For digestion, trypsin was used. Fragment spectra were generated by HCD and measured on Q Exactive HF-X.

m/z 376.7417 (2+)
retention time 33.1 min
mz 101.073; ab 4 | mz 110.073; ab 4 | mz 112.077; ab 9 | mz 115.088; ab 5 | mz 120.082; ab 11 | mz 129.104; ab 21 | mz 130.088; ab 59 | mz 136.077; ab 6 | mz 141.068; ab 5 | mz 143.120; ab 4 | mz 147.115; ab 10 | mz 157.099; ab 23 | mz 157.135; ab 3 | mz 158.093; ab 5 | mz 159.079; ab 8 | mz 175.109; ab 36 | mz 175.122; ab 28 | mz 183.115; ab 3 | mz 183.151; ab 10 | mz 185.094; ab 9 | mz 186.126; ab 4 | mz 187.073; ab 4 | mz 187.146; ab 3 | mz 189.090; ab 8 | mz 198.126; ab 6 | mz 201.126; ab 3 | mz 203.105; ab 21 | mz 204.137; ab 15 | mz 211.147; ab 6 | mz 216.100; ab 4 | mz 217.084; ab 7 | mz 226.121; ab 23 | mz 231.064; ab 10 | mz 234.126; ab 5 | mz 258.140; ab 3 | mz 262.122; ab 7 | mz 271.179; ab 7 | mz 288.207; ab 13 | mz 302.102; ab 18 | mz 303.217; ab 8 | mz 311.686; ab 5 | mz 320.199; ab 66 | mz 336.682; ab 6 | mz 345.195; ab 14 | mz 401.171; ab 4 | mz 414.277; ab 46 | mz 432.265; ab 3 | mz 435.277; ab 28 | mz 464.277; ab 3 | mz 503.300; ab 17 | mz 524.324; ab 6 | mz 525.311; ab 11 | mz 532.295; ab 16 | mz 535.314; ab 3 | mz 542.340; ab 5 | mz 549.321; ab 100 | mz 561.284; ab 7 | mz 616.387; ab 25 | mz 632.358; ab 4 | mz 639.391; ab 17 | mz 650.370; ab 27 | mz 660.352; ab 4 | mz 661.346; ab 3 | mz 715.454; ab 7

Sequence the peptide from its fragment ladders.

The precursor appears at m/z 376.7417 with charge 2+; its neutral mass is 751.469 Da.

y ladder (C-terminus first), start = water + proton (19.018):
y1 147.115: +128.097 = K
y2 204.137: +57.022 = G
y4 414.277: +210.140 = a gap that could be L/I + P
y5 542.340: +128.063 = Q
y6 639.391: +97.051 = P
Going from the last y ion to the whole peptide (MH+): 113.09 = L/I

Result: LPQ[gap 210.140]GK, incomplete where a mass is shown. Mass does not tell L from I, so L stands for either.

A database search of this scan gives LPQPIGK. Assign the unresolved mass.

210.140 = PI (calculated 210.137)
Whole peptide: calculated 751.459 Da, measured 751.469.

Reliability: almost certain, 99%
Fragment ions:
101.073	imm Q
129.104	y1-18
130.088	y1-17
147.115	y1
183.151	a2
186.126	y2-18
204.137	y2
211.147	b2
311.686	y6-17^2+
320.199	y6^2+
414.277	y4
525.311	y5-17
542.340	y5
639.391	y6